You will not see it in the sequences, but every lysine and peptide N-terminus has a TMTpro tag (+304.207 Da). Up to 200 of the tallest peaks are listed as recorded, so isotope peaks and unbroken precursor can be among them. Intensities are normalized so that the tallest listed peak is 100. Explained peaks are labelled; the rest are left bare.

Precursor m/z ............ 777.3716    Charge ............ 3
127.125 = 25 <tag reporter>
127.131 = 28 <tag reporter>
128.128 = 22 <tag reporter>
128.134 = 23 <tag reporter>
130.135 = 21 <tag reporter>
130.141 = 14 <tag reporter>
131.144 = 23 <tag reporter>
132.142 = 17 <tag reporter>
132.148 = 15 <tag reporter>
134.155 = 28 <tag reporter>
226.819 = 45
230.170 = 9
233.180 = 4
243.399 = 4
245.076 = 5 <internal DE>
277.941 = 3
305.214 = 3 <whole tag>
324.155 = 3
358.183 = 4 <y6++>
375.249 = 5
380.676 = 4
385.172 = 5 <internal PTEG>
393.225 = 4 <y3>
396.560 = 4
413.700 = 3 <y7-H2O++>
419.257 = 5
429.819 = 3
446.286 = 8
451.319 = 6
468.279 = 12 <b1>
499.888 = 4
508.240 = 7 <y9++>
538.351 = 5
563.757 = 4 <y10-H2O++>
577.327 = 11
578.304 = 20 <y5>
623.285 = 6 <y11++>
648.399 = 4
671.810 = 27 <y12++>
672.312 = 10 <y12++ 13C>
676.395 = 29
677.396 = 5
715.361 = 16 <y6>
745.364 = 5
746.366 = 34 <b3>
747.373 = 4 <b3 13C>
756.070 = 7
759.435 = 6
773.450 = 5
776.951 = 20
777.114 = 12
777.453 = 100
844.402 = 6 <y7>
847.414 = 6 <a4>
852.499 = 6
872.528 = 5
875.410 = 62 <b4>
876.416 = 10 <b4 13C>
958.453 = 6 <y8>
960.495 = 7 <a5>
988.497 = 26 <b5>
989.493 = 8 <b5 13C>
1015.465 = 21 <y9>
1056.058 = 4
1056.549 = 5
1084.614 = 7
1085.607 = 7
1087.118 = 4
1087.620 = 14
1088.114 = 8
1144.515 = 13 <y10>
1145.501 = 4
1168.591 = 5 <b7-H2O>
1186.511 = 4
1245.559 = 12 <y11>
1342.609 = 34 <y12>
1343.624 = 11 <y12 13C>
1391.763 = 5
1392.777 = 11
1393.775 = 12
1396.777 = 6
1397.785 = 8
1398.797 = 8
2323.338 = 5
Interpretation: YYDELPTEGNEHGQAFR (high, 99%)
Mods: only the fixed ones
Chemical formula: C97[13C]7H149N25[15N]2O34
Mass error: -0.3 ppm
Cleavages seen: 12 of 16
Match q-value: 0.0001
Observed mass: 2329.093 Da

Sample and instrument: The peptides result from digestion with trypsin. Instrument of acquisition: Orbitrap Fusion Lumos.